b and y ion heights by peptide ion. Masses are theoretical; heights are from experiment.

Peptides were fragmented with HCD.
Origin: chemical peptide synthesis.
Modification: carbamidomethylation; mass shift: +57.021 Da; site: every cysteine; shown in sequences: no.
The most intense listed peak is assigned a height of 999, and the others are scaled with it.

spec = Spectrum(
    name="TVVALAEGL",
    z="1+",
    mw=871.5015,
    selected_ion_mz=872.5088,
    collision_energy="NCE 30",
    masses=[132.10,189.12,201.12,318.17,371.23,389.20,484.31,502.29,555.35,684.39,741.41],
    heights=[214,303,392,303,999,250,785,321,464,196,143],
    ion=["y1","y2","b2","y3","b4","y4","b5","y5","b6","b7","b8"]
)

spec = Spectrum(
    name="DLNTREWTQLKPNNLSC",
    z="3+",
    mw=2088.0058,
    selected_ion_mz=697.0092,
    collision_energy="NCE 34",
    masses=[179.05,229.12,266.08,343.16,508.74,572.77,600.31,704.30,729.35,741.89,798.91,832.40,855.93,912.47,915.43,930.95,1016.48,1144.54,1257.62,1385.72],
    heights=[999,190,490,30,10,10,40,50,50,30,30,30,80,20,60,20,40,70,100,40],
    ion=["y1","b2","y2","b3","b8 2+","b9 2+","b5","y6","b6","b12 2+","b13 2+","y7","b14 2+","b15 2+","b7","y15 2+","b8","b9","b10","b11"]
)

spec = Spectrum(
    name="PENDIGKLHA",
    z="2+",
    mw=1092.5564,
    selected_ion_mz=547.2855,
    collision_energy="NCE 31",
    masses=[227.10,340.20,341.15,434.24,456.17,468.29,498.76,502.76,525.31,569.26,626.28,638.40,753.43,867.46,996.51],
    heights=[659,150,180,80,579,70,130,400,549,140,40,310,210,999,430],
    ion=["b2","y3","b3","y8 2+","b4","y4","y9 2+","b9 2+","y5","b5","b6","y6","y7","b8","y9"]
)

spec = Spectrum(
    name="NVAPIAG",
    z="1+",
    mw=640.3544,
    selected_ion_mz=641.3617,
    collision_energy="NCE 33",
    masses=[147.08,214.12,260.16,285.16,357.21,382.21,428.25,495.29,566.33],
    heights=[30,609,120,370,999,100,210,50,20],
    ion=["y2","b2","y3","b3","y4","b4","y5","b5","b6"]
)

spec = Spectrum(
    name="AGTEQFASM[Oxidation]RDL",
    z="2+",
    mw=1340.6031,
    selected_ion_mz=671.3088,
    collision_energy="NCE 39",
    masses=[129.07,132.10,230.11,247.13,359.16,403.23,487.21,550.27,634.28,637.30,708.33,855.40,983.46,1112.50],
    heights=[487,49,877,49,390,414,73,244,24,828,999,682,268,49],
    ion=["b2","y1","b3","y2","b4","y3","b5","y4","b6","y5","y6","y7","y8","y9"]
)

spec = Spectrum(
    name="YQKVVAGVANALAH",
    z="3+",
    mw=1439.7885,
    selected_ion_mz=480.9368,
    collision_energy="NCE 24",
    masses=[156.08,227.11,263.14,292.13,298.66,340.20,345.20,348.20,373.71,376.71,411.24,412.22,420.22,423.25,458.77,515.79,519.29,525.28,551.31,575.34,596.32,618.36,689.40,695.38,746.42,752.40,823.44,845.49,916.53],
    heights=[270,240,100,150,220,220,70,60,120,70,290,80,30,340,120,90,80,719,50,180,999,80,110,40,659,180,60,280,70],
    ion=["y1","y2","y5 2+","b2","y6 2+","y3","b6 2+","y7 2+","b7 2+","y8 2+","y4","y9 2+","b3","b8 2+","b9 2+","b10 2+","b4","y5","b11 2+","y12 2+","y6","b5","b6","y7","b7","y8","y9","b8","b9"]
)

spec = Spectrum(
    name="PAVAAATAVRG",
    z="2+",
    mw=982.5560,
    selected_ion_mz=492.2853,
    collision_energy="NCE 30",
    masses=[169.10,232.14,268.17,331.21,339.20,402.25,410.24,454.77,481.28,503.29,574.33,582.32,645.37,716.40,815.47,886.51],
    heights=[999,20,500,30,240,70,100,20,40,210,400,10,599,949,619,300],
    ion=["b2","y2","b3","y3","b4","y4","b5","b10 2+","b6","y5","y6","b7","y7","y8","y9","y10"]
)

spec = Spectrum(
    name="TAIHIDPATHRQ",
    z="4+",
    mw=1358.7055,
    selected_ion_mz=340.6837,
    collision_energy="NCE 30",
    masses=[147.08,173.09,220.62,271.15,303.18,306.66,326.18,353.19,355.19,358.85,396.55,405.22,412.70,420.23,440.24,469.25,537.78,541.28,594.32,612.32,651.35,709.37,824.40,937.48],
    heights=[80,110,160,170,200,70,30,100,999,340,40,30,130,20,559,50,130,879,60,440,30,490,150,40],
    ion=["y1","b2","y3 2+","y4 2+","y2","y5 2+","b6 2+","b10 3+","y6 2+","y9 3+","y10 3+","b11 3+","y7 2+","y11 3+","y3","y8 2+","y9 2+","y4","y10 2+","y5","b6","y6","y7","y8"]
)

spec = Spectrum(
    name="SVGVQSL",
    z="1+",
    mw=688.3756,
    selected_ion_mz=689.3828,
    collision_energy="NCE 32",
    masses=[132.10,187.11,244.13,343.20,347.19,471.26,558.29],
    heights=[320,310,999,420,480,200,70],
    ion=["y1","b2","b3","b4","y3","b5","b6"]
)

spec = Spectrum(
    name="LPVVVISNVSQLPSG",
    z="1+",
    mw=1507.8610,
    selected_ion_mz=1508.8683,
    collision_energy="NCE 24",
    masses=[508.35,621.43,708.47,801.41,822.51,888.44,921.58,1008.61,1136.67,1249.75,1433.84],
    heights=[40,50,10,10,30,20,200,50,270,999,20],
    ion=["b5","b6","b7","y8","b8","y9","b9","b10","b11","b12","b14"]
)

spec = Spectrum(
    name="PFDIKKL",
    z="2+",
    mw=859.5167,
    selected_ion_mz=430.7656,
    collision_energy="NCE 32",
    masses=[132.10,245.13,260.20,360.16,365.22,382.24,388.29,473.24,501.38,601.33,616.40,763.47],
    heights=[320,270,669,999,250,70,380,160,230,70,430,609],
    ion=["y1","b2","y2","b3","b6 2+","y6 2+","y3","b4","y4","b5","y5","y6"]
)

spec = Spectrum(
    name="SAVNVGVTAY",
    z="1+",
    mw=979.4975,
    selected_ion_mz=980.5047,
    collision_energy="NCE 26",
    masses=[159.08,253.12,258.14,372.19,471.26,510.26,528.28,609.32,627.35,723.37,728.39,799.43,822.44],
    heights=[30,20,190,669,999,390,709,430,799,150,420,360,40],
    ion=["b2","y2","b3","b4","b5","y5","b6","y6","b7","y7","b8","b9","y8"]
)

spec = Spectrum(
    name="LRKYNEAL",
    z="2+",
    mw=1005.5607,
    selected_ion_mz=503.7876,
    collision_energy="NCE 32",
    masses=[132.10,203.14,270.19,338.20,398.29,402.72,438.24,447.25,561.35,675.39,737.38,804.44,875.47,893.48],
    heights=[400,290,150,130,130,310,999,260,180,360,30,539,290,180],
    ion=["y1","y2","b2","b5 2+","b3","b6 2+","b7 2+","y7 2+","b4","b5","y6","b6","b7","y7"]
)

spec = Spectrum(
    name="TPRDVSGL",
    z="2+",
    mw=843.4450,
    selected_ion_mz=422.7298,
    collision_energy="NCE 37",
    masses=[132.10,189.12,199.11,235.62,276.16,355.21,470.24,569.30,646.35,656.34,713.36,743.40],
    heights=[999,529,40,150,30,60,639,170,70,190,310,170],
    ion=["y1","y2","b2","b4 2+","y3","b3","b4","b5","y6","b6","b7","y7"]
)